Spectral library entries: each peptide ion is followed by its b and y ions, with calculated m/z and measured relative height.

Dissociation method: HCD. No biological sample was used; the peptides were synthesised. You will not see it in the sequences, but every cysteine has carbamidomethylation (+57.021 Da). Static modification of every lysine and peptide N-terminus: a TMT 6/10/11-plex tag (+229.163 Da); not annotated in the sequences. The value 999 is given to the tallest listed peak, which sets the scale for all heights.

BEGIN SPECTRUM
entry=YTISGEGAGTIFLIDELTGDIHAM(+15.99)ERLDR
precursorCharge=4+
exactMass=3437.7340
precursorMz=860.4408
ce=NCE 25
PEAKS
[175.119,73] (y1)
[578.798,31] (y9²⁺)
[607.365,146] (b3)
[636.312,31] (y10²⁺)
[664.822,94] (y11²⁺)
[694.397,94] (b4)
[715.346,156] (y12²⁺)
[720.697,73] (y18³⁺)
[751.419,62] (b5)
[758.391,62] (y19³⁺)
[771.888,125] (y13²⁺)
[811.081,31] (y21³⁺)
[836.410,187] (y14²⁺)
[853.767,62] (y23³⁺)
[880.461,125] (b6)
[893.923,479] (y15²⁺)
[937.483,135] (b7)
[950.465,645] (y16²⁺)
[1007.007,406] (y17²⁺)
[1008.520,177] (b8)
[1065.541,83] (b9)
[1080.541,999] (y18²⁺)
[1137.083,198] (y19²⁺)
[1166.589,146] (b10)
[1187.607,62] (y20²⁺)
[1216.118,229] (y21²⁺)
[1279.673,104] (b11)
[1280.147,62] (y23²⁺)
END SPECTRUM

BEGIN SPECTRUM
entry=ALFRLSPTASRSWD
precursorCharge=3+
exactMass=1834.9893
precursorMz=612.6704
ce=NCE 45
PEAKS
[134.045,60] (y1)
[301.207,500] (b1)
[320.124,60] (y2)
[359.234,320] (b4²⁺)
[414.291,999] (b2)
[459.292,150] (b6²⁺)
[460.217,40] (y8²⁺)
[558.342,190] (b8²⁺)
[561.360,330] (b3)
[593.861,100] (b9²⁺)
[637.377,130] (b10²⁺)
[650.289,90] (y5)
[721.326,160] (y6)
[822.374,260] (y7)
[919.427,390] (y8)
[1006.459,190] (y9)
[1119.543,110] (y10)
END SPECTRUM

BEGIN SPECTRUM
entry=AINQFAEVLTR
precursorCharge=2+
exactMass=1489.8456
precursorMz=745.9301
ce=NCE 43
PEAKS
[175.119,719] (y1)
[276.167,130] (y2)
[301.207,999] (b1)
[389.251,110] (y3)
[414.291,370] (b2)
[488.319,350] (y4)
[528.334,320] (b3)
[617.362,50] (y5)
[656.393,589] (b4)
[688.399,100] (y6)
[803.461,210] (b5)
[835.467,90] (y7)
[874.498,160] (b6)
[963.526,40] (y8)
[1003.541,250] (b7)
[1077.569,100] (y9)
[1102.609,40] (b8)
[1190.653,60] (y10)
END SPECTRUM